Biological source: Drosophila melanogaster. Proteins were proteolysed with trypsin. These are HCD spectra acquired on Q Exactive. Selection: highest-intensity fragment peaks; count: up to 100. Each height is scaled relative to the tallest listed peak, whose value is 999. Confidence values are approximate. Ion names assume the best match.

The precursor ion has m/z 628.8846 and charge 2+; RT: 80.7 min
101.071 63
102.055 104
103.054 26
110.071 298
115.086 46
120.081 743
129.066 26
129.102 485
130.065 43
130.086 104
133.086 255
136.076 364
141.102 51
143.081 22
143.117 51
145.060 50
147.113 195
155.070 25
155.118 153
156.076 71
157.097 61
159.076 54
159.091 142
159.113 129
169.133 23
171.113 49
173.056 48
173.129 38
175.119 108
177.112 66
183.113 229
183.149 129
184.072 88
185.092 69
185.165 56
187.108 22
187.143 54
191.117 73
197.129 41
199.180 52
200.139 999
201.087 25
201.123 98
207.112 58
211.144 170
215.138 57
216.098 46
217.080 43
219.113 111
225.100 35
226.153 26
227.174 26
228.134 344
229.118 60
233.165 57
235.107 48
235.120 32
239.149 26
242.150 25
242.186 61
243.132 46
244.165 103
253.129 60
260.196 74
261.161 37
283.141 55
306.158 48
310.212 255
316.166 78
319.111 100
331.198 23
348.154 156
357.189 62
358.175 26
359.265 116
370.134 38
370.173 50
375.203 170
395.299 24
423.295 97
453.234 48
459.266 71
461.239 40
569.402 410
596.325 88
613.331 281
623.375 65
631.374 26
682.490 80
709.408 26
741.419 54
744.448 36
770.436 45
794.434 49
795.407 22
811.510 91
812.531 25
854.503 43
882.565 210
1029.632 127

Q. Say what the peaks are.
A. a(2)+ = 200.14 | Imm-F = 120.08 | y(1)-H2O+ = 129.10 | y(5)+ = 569.40 | b(2)+ = 228.13 | int PIV = 310.21 | y(8)+ = 882.57 | y(1)+ = 147.11 | b(3)+ = 375.20 | int FAE = 348.15 | y(9)+ = 1029.63 | y(3)+ = 359.27 | y(1)-NH3+ = 130.09 | Imm-E = 102.06 | int IPIV = 423.30 | y(6)+ = 682.49 | y(2)+ = 260.20 | b(3)-H2O+ = 357.19 | y(2)-H2O+ = 242.19 | int LFAE = 461.24 | b(3)-NH3+ = 358.18

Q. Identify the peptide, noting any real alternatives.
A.
  NLFAEIPIVIK (0.99)

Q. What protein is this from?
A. Eukaryotic translation initiation factor 3 subunit H (eIF3h, Q9U9Q4), residues 177 to 187.

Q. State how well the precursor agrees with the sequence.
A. The theoretical m/z is 628.8843, which gives an error of +0.5 ppm.

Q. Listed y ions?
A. y1, y2, y3, y5, y6, y8 and y9.